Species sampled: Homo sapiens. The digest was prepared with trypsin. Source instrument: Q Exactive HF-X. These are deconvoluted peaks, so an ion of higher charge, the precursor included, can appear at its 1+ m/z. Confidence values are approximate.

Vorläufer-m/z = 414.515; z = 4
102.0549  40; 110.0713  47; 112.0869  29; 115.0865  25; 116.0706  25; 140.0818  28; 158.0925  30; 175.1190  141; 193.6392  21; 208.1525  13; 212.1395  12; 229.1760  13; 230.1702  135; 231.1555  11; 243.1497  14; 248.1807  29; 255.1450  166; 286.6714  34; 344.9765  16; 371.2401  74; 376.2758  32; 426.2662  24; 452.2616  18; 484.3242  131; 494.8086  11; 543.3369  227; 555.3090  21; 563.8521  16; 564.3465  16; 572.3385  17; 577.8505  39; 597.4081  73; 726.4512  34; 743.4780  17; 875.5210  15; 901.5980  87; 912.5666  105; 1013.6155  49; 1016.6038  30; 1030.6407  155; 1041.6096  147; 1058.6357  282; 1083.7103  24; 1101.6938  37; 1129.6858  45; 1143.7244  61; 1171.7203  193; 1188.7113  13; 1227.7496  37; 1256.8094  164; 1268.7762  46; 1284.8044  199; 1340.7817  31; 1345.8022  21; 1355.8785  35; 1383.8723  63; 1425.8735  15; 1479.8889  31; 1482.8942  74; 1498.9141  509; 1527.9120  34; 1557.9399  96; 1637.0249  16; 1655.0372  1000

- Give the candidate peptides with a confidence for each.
  (+229.16)-RGEK(+229.16)ELLVPR, 99%

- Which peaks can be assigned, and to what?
  102.0549 (Imm-E); 112.0869 (Imm-R-NH3); 158.0925 (y1-NH3); 175.1190 (y1); 193.6392 (b1^2); 230.1702 (intact tag); 255.1450 (y2-NH3); 286.6714 (b3^2); 371.2401 (y3); 426.2662 (b2-NH3); 484.3242 (y4); 555.3090 (b3-NH3); 572.3385 (b3); 577.8505 (b6-NH3^2); 597.4081 (y5); 726.4512 (y6); 912.5666 (b4-NH3); 1030.6407 (a5); 1041.6096 (b5-NH3); 1058.6357 (b5); 1083.7103 (y7); 1143.7244 (a6); 1171.7203 (b6); 1256.8094 (a7); 1284.8044 (b7); 1355.8785 (a8); 1383.8723 (b8); 1655.0372 (precursor)